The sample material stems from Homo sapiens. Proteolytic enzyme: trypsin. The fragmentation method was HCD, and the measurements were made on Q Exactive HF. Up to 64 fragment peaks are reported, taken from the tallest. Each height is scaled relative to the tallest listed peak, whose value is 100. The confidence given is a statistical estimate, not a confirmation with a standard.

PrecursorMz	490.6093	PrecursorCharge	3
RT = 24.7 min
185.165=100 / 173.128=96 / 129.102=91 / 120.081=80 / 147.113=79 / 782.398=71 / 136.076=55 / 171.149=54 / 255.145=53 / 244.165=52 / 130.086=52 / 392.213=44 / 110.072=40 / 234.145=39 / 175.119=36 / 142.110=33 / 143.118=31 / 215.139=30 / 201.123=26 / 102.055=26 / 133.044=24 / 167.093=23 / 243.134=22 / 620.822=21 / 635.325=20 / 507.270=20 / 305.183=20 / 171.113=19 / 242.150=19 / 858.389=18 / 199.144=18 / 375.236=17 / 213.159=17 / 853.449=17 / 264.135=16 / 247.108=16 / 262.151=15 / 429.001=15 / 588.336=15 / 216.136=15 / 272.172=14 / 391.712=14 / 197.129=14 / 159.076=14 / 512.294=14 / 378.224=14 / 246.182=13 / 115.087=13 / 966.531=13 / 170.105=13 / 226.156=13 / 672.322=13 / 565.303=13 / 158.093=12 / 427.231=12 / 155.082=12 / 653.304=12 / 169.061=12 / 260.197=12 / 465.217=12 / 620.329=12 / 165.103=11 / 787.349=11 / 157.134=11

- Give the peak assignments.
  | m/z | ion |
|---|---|
| 110.07 | imm H |
| 129.10 | y1-H2O |
| 130.09 | y1-NH3 |
| 136.08 | imm Y |
| 147.11 | y1 |
| 185.17 | a2 |
| 213.16 | b2 |
| 226.16 | y2-H2O |
| 244.17 | y2 |
| 391.71 | y7++ |
| 427.23 | y8++ |
| 565.30 | y10++ |
| 588.34 | y6 |
| 620.33 | y11-H2O++ |
| 620.82 | y11-NH3++ |
| 853.45 | y8 |
| 966.53 | y9 |

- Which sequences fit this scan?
  VIQYLAH[Carbamidomethyl]VASSPK, probability 0.90